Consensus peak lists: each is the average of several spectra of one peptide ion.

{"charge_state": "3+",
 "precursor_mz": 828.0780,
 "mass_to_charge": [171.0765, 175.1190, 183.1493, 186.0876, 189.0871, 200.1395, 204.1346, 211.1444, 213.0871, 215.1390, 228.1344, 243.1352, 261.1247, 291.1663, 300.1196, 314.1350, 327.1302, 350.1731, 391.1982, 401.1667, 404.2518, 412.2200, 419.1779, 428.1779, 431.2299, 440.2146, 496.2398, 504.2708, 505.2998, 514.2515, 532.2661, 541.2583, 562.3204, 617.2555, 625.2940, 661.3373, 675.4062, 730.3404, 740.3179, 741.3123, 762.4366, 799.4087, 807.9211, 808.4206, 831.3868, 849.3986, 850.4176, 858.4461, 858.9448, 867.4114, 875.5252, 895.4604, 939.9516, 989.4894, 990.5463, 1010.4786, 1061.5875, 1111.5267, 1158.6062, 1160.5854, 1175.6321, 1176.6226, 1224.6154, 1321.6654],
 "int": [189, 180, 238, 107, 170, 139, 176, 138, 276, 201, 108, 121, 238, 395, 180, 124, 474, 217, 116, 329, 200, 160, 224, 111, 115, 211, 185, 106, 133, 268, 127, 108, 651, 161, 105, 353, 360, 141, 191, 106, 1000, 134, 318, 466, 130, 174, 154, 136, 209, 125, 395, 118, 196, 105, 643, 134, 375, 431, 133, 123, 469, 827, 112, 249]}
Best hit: STETLSFTPDN(+0.98)INADISLGTLSGK - 60% or STETLSFTPDNIN(+0.98)ADISLGTLSGK - 40%
The fragments leave the site open.
Protein match: Protease 7 (ompT, P09169)
Location: 21-44
Organism: Escherichia coli
Peak annotations for the leading candidate:
- 762.4366: y8
- 562.3204: y6
- 990.5463: y10
- 1175.6321: y12
- 808.4206: y16²⁺
- 875.5252: y9
- 291.1663: y3
- 1061.5875: y11
- 675.4062: y7
- 401.1667: b4-H2O
- 213.0871: internal PD
- 514.2515: b5-H2O
- 419.1779: b4
- 858.9448: y17²⁺
- 215.1390: internal TL
- 404.2518: y4
- 171.0765: b2-H2O
- 300.1196: b3-H2O
- 204.1346: y2
- 849.3986: b8-H2O
- 189.0871: b2
- 850.4176: y17-NH3²⁺
- 200.1395: internal IN-CO
- 799.4087: y16-H2O²⁺
- 1158.6062: y12-NH3
- 505.2998: y5
- 532.2661: b5
- 867.4114: b8
- 314.1350: internal TPD
- 228.1344: internal IN
- 186.0876: internal NA
- 504.2708: a5

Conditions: Sample origin: Escherichia coli. The peptide ions were fragmented by HCD.